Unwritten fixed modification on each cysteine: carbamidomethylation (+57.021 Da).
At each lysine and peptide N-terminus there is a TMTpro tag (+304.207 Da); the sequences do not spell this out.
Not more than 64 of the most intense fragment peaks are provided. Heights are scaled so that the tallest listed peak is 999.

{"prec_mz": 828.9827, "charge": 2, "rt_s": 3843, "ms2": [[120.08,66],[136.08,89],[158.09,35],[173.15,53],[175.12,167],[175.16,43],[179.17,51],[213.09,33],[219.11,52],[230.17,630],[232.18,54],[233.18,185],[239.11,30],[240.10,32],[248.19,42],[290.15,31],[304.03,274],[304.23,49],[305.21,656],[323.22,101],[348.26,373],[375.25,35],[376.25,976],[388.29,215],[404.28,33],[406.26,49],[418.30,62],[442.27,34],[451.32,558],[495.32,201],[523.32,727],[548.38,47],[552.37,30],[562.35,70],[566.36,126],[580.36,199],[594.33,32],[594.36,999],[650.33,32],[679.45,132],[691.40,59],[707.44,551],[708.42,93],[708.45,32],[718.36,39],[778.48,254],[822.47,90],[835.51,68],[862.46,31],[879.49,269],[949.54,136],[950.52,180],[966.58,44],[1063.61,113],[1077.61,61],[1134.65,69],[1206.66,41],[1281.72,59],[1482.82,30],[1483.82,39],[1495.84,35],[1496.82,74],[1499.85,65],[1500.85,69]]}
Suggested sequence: AFAIAGEQNK [0.65]; alternatively AFAAIGEQNK [0.10]
These differ by one swap of neighbours.
Peak annotations for the leading candidate:
- 594.36: b3
- 376.25: b1
- 523.32: b2
- 305.21: whole tag
- 451.32: y1
- 707.44: b4
- 348.26: a1
- 879.49: y5
- 778.48: b5
- 495.32: a2
- 950.52: y6
- 679.45: a4
- 566.36: a3
- 1063.61: y7
- 822.47: y4
- 1134.65: y8
- 835.51: b6
- 120.08: Imm-F
- 1281.72: y9
- 219.11: internal FA
- 1206.66: b9
- 862.46: y5-NH3

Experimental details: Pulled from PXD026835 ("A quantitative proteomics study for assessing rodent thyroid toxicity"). The biological material was derived from Rattus norvegicus. The sample: strain: Wistar (RjHan:WI), male; material: liver; fraction: 2. Digestion enzyme: trypsin. The fragmentation method was HCD, and the measurements were made on Q Exactive HF.